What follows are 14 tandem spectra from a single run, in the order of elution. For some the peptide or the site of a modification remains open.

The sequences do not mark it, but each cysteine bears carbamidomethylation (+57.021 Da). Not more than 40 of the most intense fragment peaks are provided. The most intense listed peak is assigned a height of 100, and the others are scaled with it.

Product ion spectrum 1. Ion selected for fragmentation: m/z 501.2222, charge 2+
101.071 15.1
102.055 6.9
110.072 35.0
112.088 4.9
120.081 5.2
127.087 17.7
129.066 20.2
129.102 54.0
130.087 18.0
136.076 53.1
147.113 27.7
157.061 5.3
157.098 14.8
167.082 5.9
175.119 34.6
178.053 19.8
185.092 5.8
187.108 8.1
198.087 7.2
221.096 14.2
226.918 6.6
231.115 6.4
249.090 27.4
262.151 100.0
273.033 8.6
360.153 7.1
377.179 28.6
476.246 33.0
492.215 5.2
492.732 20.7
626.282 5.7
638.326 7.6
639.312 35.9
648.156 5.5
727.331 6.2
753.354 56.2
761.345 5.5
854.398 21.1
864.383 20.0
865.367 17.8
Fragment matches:
112.09	R-NH3 immonium
136.08	Y immonium
175.12	y1
185.09	b2-CH4SO
221.10	a2
249.09	b2
262.15	y2
360.15	y3-NH3
377.18	y3
476.25	y4
492.22	precursor-H2O++
639.31	y5
753.35	y6
854.40	y7
Peptide call: M(ox)TNYVN(deam)SR
Estimated confidence: confident
Formula: C40H64N12O16S
Calculated monoisotopic mass: 1000.4284 Da
Precursor error: +1.4 ppm
Explained intensity: 53%
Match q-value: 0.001

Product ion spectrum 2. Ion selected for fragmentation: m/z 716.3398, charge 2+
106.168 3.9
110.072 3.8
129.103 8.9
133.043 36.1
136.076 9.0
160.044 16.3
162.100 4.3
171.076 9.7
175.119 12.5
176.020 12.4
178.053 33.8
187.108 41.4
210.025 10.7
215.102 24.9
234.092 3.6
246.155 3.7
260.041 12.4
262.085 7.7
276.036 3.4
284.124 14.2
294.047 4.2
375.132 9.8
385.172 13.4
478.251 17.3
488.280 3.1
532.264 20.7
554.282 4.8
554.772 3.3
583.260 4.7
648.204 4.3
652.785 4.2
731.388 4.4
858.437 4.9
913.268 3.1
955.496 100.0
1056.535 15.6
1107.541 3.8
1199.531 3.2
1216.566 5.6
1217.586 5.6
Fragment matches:
133.04	C(cam) immonium
175.12	y1
187.11	a2
215.10	b2
234.09	internal CT-CO
246.16	y2
262.09	internal CT
375.13	b3
478.25	y8++
488.28	y4
858.44	y7
955.50	y8
1056.54	y9
1199.53	y10-NH3
1216.57	y10
Peptide call: DVCTPQNQELAR selected as M+1
Estimated confidence: confident
Formula: C57H95N19O22S
Calculated monoisotopic mass: 1429.6620 Da
Explained intensity: 57%
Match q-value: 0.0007

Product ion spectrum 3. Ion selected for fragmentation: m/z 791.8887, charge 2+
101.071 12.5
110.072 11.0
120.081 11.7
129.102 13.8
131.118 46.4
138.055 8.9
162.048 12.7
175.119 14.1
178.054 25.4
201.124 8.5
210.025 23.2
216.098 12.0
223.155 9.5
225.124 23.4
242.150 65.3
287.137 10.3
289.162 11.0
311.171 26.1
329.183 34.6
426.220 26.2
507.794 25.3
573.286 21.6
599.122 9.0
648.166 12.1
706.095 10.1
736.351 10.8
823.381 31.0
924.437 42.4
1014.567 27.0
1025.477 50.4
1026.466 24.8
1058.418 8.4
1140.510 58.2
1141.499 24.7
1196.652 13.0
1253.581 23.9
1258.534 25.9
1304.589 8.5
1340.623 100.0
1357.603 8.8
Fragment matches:
101.07	Q immonium
110.07	H immonium
120.08	F immonium
175.12	y1
201.12	internal SL
216.10	internal QS
225.12	b2-NH3
242.15	b2
289.16	y2
311.17	b3-H2O
329.18	b3
426.22	y3
573.29	y4
736.35	y5
823.38	y6
924.44	y7
1025.48	y8
1140.51	y9
1253.58	y10
1340.62	y11
Peptide call: LQSLDTTSYFHNR selected as M+1
Estimated confidence: confident
Formula: C69H104N20O23
Calculated monoisotopic mass: 1580.7583 Da
Explained intensity: 63%
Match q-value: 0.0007

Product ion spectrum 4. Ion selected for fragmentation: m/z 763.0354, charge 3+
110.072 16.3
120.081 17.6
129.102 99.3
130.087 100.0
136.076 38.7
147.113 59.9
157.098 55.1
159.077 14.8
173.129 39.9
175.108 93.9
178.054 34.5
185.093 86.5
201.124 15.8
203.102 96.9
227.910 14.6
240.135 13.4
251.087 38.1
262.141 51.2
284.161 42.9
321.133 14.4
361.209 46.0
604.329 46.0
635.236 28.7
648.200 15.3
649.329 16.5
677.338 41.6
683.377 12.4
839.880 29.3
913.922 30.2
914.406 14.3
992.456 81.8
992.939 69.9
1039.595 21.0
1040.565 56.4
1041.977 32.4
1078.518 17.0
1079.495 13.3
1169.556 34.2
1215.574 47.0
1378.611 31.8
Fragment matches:
110.07	H immonium
120.08	F immonium
129.10	y1-H2O
130.09	y1-NH3
136.08	Y immonium
147.11	y1
157.10	internal VG
159.08	internal GT
173.13	internal TV-CO
175.11	a2
185.09	b2-H2O
201.12	internal TV
203.10	b2
262.14	y2
284.16	b3-H2O
361.21	y3
604.33	y6
839.88	y15++
992.46	y18++
1041.98	y19++
1078.52	y11
1215.57	y12
Peptide call: TTVGTFYHYHGGCTVGSVVDK selected as M+2
Estimated confidence: probable
Formula: C101H149N27O32S
Calculated monoisotopic mass: 2284.0583 Da
Explained intensity: 69%
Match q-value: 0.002

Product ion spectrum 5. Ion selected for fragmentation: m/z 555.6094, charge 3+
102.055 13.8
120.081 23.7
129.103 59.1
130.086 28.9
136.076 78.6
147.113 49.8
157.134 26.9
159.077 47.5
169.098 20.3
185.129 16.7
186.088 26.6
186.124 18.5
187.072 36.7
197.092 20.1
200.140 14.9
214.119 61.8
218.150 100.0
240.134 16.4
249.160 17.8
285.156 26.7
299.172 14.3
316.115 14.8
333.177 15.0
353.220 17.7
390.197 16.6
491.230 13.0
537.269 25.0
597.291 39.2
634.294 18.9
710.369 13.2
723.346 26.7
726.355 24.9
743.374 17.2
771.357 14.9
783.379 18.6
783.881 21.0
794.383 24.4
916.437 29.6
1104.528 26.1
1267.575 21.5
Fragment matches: none
Peptide call: no reliable match

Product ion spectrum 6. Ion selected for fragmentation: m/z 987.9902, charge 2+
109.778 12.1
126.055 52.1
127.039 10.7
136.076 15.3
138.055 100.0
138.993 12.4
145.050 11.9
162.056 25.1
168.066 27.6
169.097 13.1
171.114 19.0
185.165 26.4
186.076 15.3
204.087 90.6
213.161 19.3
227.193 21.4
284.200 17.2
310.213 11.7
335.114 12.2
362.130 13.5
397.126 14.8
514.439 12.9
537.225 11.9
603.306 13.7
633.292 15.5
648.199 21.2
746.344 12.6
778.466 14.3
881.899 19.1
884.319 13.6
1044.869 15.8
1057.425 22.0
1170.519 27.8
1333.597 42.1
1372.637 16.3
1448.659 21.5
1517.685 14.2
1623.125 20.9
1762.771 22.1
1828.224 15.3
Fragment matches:
136.08	Y immonium
185.17	a2
213.16	b2
284.20	b3
603.31	y6
881.90	y17++
1057.43	y10
1170.52	y11
1333.60	y12
1372.64	b13
1517.69	y14
1762.77	y17
Peptide call: LVASSLAYLSESEPSSGQK, carrying a sodium ion in place of a proton (+21.982 Da) at an undetermined site
Estimated confidence: possible

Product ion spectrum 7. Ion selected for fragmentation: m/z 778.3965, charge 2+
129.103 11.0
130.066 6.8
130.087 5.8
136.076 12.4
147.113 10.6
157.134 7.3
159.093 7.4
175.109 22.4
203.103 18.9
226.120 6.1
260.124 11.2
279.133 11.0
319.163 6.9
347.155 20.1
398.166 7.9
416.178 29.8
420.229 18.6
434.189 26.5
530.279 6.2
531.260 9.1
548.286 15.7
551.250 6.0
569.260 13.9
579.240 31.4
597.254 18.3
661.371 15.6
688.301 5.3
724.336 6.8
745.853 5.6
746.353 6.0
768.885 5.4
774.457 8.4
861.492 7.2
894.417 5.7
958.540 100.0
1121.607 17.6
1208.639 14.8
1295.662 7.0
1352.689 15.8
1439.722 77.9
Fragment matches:
129.10	y1-H2O
130.09	y1-NH3
147.11	y1
260.12	b3
319.16	a4
347.16	b4
416.18	b5-H2O
434.19	b5
768.89	precursor-H2O++
1121.61	y9
1208.64	y10
1295.66	y11
Peptide call: TGTSSVPQIFFNEK selected as M+1
Estimated confidence: likely
Next best: TTGSSVPQIFFNEK selected as M+1 [unlikely]

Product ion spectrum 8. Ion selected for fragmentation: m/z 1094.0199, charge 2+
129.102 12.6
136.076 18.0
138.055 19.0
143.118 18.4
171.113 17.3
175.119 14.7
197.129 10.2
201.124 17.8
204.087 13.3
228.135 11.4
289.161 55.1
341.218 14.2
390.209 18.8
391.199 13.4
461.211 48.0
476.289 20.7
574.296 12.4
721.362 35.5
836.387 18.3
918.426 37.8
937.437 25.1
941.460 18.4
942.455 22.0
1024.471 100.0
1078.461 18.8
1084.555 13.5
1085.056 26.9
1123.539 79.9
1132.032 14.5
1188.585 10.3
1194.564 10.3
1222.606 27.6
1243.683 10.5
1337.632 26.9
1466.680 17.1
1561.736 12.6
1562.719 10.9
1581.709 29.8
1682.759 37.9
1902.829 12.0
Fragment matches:
136.08	Y immonium
143.12	a2
171.11	b2
175.12	y1
289.16	y2
341.22	b4
461.21	y4
574.30	y5
721.36	y6
836.39	y7
937.44	y8
1024.47	y9
1123.54	y10
1222.61	y11
1337.63	y12
1466.68	y13
1581.71	y14
1682.76	y15
1902.83	y17
Peptide call: GILGYTDEDVVSTDFIGDNR selected as M+1
Estimated confidence: confident
Formula: C94H144N24O36
Calculated monoisotopic mass: 2185.0175 Da
Explained intensity: 64%
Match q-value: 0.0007

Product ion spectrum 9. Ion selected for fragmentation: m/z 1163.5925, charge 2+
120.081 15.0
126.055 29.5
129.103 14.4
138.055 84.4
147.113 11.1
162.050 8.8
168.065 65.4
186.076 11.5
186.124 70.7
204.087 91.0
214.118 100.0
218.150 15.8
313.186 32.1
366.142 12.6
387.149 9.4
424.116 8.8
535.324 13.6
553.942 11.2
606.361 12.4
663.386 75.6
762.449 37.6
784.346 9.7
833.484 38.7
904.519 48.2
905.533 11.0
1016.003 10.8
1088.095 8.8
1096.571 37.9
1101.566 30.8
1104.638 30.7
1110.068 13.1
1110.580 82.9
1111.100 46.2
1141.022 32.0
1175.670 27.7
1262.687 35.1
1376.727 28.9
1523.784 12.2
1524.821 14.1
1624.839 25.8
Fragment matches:
120.08	F immonium
129.10	y1-H2O
147.11	y1
186.12	a2
214.12	b2
218.15	y2
313.19	b3
387.15	internal VDGD
535.32	y5
606.36	y6
663.39	y7
762.45	y8
784.35	b8-H2O
833.48	y9
904.52	y10
1104.64	y12
1175.67	y13
1262.69	y14
1376.73	y15
1624.84	y17
Peptide call: NVVDGDTTFNSATVAAVGAGFLAK selected as M+1
Estimated confidence: confident
Formula: C102H161N27O35
Calculated monoisotopic mass: 2324.1648 Da
Explained intensity: 51%
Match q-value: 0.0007

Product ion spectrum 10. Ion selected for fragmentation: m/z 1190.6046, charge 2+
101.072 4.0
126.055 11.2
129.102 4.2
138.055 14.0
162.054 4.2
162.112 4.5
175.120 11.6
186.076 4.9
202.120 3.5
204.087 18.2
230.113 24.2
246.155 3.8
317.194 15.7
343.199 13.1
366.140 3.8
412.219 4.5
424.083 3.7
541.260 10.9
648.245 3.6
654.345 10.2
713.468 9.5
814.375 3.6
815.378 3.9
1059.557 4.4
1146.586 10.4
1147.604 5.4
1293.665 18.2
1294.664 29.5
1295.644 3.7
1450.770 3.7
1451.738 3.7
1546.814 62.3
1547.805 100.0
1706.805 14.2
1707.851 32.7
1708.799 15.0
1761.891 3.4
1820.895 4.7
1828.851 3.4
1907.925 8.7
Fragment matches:
101.07	Q immonium
175.12	y1
202.12	a2
230.11	b2
246.16	y2
317.19	y3
343.20	b3
541.26	b5-H2O
654.35	b6-H2O
713.47	y7
814.38	b7-H2O
815.38	b7-H2O iso1
1059.56	y10
1146.59	y11
1293.67	y12
1294.66	y12 iso1
1546.81	y15
1547.81	y15 iso1
1706.81	y16
Peptide call: TQLESLCPGVFSCADILAVAAR selected as M+2
Estimated confidence: confident
Formula: C102H168N28O33S2
Calculated monoisotopic mass: 2377.1770 Da
Explained intensity: 69%
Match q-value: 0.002

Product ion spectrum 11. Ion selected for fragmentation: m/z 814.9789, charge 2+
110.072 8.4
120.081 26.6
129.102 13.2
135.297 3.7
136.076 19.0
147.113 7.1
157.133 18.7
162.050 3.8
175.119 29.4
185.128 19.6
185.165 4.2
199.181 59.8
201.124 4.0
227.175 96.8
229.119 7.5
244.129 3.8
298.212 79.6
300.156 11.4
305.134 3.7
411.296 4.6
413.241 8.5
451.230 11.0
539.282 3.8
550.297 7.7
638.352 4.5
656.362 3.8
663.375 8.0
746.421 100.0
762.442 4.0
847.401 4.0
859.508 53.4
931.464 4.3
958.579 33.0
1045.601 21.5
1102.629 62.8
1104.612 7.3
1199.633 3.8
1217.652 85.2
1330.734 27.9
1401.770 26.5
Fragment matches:
120.08	F immonium
157.13	internal LA-CO
175.12	y1
185.13	internal LA
199.18	a2
201.12	internal LD-CO
227.18	b2
229.12	internal LD
244.13	internal GSV
298.21	b3
300.16	internal ALD
411.30	b4
413.24	internal LALD
451.23	y3
550.30	y4
746.42	y6
859.51	y7
958.58	y8
1045.60	y9
1102.63	y10
1199.63	y11-H2O
1217.65	y11
1330.73	y12
1401.77	y13
Peptide call: LLALDGSVLPVVFER selected as M+1
Estimated confidence: confident
Formula: C76H126N18O21
Calculated monoisotopic mass: 1626.9345 Da
Explained intensity: 89%
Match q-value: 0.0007

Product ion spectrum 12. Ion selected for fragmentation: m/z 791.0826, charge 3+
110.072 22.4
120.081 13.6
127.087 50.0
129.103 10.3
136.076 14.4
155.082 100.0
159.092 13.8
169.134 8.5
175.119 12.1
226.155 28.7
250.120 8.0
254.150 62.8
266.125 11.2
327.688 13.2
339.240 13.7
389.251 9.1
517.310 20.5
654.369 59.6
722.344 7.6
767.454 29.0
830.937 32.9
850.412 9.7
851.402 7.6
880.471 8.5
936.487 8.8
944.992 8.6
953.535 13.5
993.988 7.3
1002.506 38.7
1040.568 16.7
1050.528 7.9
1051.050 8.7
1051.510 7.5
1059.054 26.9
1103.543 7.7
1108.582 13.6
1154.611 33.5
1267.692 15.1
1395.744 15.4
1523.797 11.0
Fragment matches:
110.07	H immonium
127.09	a2
155.08	b2
159.09	W immonium
175.12	y1
226.16	a3
254.15	b3
266.13	internal HQ
327.69	y5++
389.25	y3
517.31	y4
654.37	y5
767.45	y6
830.94	y13++
880.47	y14++
944.99	y15++
953.54	y7
993.99	y16-NH3++
1002.51	y16++
1040.57	y8
1050.53	y17-NH3++
1059.05	y17++
1103.54	b10
1108.58	y18++
1154.61	y9
1267.69	y10
1395.74	y11
1523.80	y12
Peptide call: GPVIDEVHQQINSWIHQITR selected as M+1
Estimated confidence: confident
Formula: C105H164N32O31
Calculated monoisotopic mass: 2369.2240 Da
Explained intensity: 85%
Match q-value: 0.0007

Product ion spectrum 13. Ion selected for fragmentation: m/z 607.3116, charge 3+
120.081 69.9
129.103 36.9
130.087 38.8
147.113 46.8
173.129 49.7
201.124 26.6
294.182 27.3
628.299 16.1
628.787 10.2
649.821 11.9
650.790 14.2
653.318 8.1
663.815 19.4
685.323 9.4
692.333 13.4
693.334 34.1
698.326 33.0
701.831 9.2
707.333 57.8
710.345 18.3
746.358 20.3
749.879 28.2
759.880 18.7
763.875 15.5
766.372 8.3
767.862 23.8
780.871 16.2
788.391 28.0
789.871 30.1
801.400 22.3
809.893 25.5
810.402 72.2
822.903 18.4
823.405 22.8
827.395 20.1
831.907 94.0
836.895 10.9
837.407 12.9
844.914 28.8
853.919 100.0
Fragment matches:
120.08	F immonium
129.10	y1-H2O
130.09	y1-NH3
147.11	y1
173.13	a2
201.12	b2
294.18	y2
653.32	y11++
701.83	y12-NH3++
710.35	y12++
759.88	y13++
801.40	y14-H2O++
810.40	y14++
827.40	y7-H2O
844.91	y15-H2O++
853.92	y15++
Peptide call: ISTVNPYTVLEASIFK, carrying a calcium ion in place of two protons (+37.947 Da) at an undetermined site
Estimated confidence: possible

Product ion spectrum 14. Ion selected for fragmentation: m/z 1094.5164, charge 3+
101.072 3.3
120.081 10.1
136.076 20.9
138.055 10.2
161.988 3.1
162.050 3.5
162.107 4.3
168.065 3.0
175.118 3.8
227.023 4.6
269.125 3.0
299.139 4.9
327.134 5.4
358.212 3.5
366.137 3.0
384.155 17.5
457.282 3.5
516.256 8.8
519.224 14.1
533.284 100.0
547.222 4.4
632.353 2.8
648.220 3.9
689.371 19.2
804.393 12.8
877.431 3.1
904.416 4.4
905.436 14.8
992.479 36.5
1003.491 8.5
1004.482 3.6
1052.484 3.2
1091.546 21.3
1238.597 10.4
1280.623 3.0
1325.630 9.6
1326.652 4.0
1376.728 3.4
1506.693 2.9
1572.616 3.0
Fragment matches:
101.07	Q immonium
120.08	F immonium
136.08	Y immonium
175.12	y1
299.14	a2
327.13	b2
358.21	internal PFL
384.16	b3
457.28	internal PFLV
516.26	y4-NH3
519.22	a4
533.28	y4
547.22	b4
632.35	y5
689.37	y6
804.39	y7
904.42	b7
905.44	y8
992.48	y9
1003.49	b8
1091.55	y10
1238.60	y11
1325.63	y12
Peptide call: YYGYPFLVSDEYTSAAQSFVSTDGVPNFR selected as M+1
Estimated confidence: confident
Formula: C152H210N34O48
Calculated monoisotopic mass: 3279.5037 Da
Explained intensity: 84%
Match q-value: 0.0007

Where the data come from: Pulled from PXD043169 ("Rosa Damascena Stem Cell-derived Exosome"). The sample comes from Rosa x damascena. Conditions of this sample: material: stem cell-derived exosome; extract: SDS-PAGE in-gel tryptic digest. Proteins were cut into peptides with trypsin. The measurements were made on Q Exactive.